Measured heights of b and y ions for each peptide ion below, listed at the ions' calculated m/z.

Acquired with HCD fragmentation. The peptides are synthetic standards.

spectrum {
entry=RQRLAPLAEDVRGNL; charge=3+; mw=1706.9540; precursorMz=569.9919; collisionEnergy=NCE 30
m/e            rel_int (%)    label
132.102        3.33           y1
221.138        3.20           b3^2
246.145        0.93           y2
277.680        1.62           b4^2
313.198        6.80           b5^2
361.725        0.92           b6^2
418.267        2.85           b7^2
453.785        2.06           b8^2
518.307        5.69           b9^2
542.293        4.00           y10^2
558.336        45.43          y5
575.820        100.00         b10^2
625.354        3.63           b11^2
673.363        5.15           y6
776.434        2.27           y14^2
802.405        4.52           y7
873.442        6.35           y8
986.527        1.53           y9
1083.579       2.96           y10
}

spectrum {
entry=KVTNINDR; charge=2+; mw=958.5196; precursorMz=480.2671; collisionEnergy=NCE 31
m/e            rel_int (%)    label
175.119        1.34           y1
228.171        6.75           b2
366.685        1.66           y6^2
732.363        66.49          y6
785.415        24.37          b7
831.432        100.00         y7
}

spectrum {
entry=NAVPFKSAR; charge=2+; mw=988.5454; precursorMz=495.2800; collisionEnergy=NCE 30
m/e            rel_int (%)    label
175.119        1.96           y1
186.087        31.64          b2
231.145        0.19           y4^2
246.156        0.21           y2
285.156        24.80          b3
304.679        0.31           y5^2
333.188        2.43           y3
353.206        25.39          y6^2
402.740        8.36           y7^2
438.259        0.89           y8^2
461.283        3.86           y4
608.352        4.46           y5
705.404        100.00         y6
804.473        5.93           y7
875.510        0.29           y8
}

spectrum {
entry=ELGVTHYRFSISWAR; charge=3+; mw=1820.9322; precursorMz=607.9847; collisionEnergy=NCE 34
m/e            rel_int (%)    label
175.119        17.86          y1
243.134        8.51           b2
246.156        2.55           y2
300.155        6.57           b3
319.169        1.38           b6^2
432.235        4.14           y3
511.780        7.67           y8^2
519.267        12.11          y4
552.285        1.21           b9^2
593.312        28.12          y9^2
632.352        5.40           y5
637.330        0.78           b6
661.841        36.96          y10^2
712.365        77.05          y11^2
719.383        4.88           y6
761.899        12.66          y12^2
790.410        100.00         y13^2
846.952        6.07           y14^2
866.452        7.07           y7
}

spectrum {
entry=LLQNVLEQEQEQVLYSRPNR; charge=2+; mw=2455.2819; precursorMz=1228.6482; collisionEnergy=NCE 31
m/e            rel_int (%)    label
175.119        46.39          y1
355.234        19.95          b3
386.215        88.38          y3
469.277        34.81          b4
568.345        44.90          b5
629.348        12.72          y5
681.429        20.48          b6
695.365        29.69          y11^2
823.916        100.00         y13^2
905.495        18.97          y7
994.513        17.76          y16^2
1051.535       28.66          y17^2
1067.573       12.88          b9
1132.622       38.28          y9
1389.723       21.64          y11
}